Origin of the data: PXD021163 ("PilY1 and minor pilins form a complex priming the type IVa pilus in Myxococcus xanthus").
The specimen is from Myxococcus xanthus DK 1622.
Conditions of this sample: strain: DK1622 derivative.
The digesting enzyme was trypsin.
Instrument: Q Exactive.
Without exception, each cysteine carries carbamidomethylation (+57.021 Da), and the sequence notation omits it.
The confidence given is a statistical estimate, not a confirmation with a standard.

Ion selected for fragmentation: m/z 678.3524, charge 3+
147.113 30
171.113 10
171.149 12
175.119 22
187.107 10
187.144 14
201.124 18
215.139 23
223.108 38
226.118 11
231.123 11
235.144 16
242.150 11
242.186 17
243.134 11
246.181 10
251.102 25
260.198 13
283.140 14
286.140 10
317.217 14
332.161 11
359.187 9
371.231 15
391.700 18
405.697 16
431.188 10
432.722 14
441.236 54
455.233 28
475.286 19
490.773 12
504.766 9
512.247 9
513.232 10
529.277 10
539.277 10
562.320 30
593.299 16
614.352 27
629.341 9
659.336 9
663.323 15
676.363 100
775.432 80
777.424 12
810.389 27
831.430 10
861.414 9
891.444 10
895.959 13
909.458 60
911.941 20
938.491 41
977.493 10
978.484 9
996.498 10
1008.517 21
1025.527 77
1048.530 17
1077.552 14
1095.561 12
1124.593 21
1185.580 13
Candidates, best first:
1. DKHPNAFVVSYVNSSAAVK | near certain, 99%
Modified residues: none | Formula: C91H141N25O28 | Calculated monoisotopic mass: 2032.0378 Da | Precursor error: -1.2 ppm | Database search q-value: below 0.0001 | Protein: Quinolinate synthase (nadA, Q1D951) | Residues: 103-121 | Taxon: Myxococcus xanthus
Fragment ions:
147.113: y1+
171.113: internal AV
187.107: internal VS
223.108: internal SY-CO
226.118: b2-H2O+
242.150: internal AAV
246.181: y2+
251.102: internal SY
283.140: internal PNA
317.217: y3+
332.161: b6++
371.231: y4-NH3+
405.697: b7++
455.233: b8++
475.286: y5+
504.766: b9++
529.277: internal PNAFV
539.277: b10-H2O++
562.320: y6+
659.336: y7-NH3+
663.323: b6+
676.363: y7+
775.432: y8+
810.389: b7+
891.444: b8-H2O+
909.458: b8+
938.491: y9+
1008.517: b9+
1025.527: y10+
1077.552: b10-H2O+
1095.561: b10+
1124.593: y11+